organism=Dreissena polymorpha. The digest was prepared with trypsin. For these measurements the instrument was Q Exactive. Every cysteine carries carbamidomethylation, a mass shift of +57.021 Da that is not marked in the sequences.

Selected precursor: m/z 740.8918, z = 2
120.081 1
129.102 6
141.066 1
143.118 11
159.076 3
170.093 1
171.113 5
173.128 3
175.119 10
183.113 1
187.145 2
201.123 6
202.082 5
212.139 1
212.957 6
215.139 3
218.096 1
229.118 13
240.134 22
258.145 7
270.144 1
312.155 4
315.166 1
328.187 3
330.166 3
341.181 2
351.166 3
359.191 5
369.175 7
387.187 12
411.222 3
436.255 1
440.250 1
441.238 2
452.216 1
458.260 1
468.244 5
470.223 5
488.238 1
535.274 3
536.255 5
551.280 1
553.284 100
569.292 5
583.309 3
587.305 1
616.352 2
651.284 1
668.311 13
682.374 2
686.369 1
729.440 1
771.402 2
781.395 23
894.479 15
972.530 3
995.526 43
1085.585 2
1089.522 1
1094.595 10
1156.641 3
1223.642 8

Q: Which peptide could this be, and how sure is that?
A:
- GTVEVTILDPSGHR | very strong

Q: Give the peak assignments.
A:
175.119: y_1 +R
553.284: y_5
668.311: y_6 +D
781.395: y_7 +L
894.479: y_8 +I
995.526: y_9 +T
1094.595: y_10 +V
1223.642: y_11 +E
159.076: b_2 +GT
258.145: b_3 +V
387.187: b_4 +E
587.305: b_6 +VT
535.274: y_5-H2O
536.255: y_5-NH3
651.284: y_6-NH3
141.066: b_2-H2O
240.134: b_3-H2O
369.175: b_4-H2O
468.244: b_5-H2O
569.292: b_6-H2O
682.374: b_7-H2O
359.191: a_4
173.128: internal TV-CO
183.113: internal TV-H2O
187.145: internal TI-CO
201.123: internal TV
215.139: internal TI
229.118: internal VE
312.155: internal TVE-H2O
328.187: internal VEV
330.166: internal TVE

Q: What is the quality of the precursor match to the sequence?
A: The expected m/z is 740.8914, making the error +0.6 ppm.

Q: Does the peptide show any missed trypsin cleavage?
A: None present.

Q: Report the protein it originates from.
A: Uncharacterized protein (DPMN_118122, A0A9D4JN80), residues 187 to 200.